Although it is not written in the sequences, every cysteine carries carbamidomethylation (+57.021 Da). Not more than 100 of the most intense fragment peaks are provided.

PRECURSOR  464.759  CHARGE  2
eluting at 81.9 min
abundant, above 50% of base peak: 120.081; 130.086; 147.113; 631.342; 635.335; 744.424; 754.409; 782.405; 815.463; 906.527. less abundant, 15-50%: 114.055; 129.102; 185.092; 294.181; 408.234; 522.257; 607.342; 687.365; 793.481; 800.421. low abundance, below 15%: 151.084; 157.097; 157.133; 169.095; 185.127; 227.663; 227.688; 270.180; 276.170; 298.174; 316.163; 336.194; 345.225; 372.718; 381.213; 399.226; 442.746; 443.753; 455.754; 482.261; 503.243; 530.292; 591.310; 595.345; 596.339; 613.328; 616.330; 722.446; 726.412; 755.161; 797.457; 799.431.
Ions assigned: 114.055: b1; 129.102: y1-H2O; 130.086: y1-NH3; 147.113: y1; 157.097: a2; 157.133: AI-CO internal; 185.092: b2; 185.127: AI internal; 270.180: a3; 298.174: b3; 372.718: y7 2+; 399.226: y8-H2O 2+; 408.234: y8 2+; 455.754: precursor-H2O 2+; 613.328: y6-H2O; 631.342: y6; 726.412: y7-H2O; 744.424: y7; 754.409: a8; 782.405: b8; 797.457: y8-H2O; 815.463: y8
Possible identities:
1. (+42.01)-AAIQDGLAK (85%)
Modified residues: acetylation on the N-terminus
Molecular formula: C40H69N11O14
Share of listed intensity explained: 61%
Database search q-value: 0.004
Source protein: Secretogranin-3 (SCG3, Q8WXD2)
Taxon: Homo sapiens
Order not fixed by the main ion series: Q4-A8

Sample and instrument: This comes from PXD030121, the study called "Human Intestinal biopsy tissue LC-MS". The sample comes from Homo sapiens. Sample conditions: material: colon biopsy tissue; clinical group: severe ulcerative colitis; treatment: none (no infliximab history). The digestion used trypsin. Recorded with HCD fragmentation (instrument: Orbitrap Exploris 480).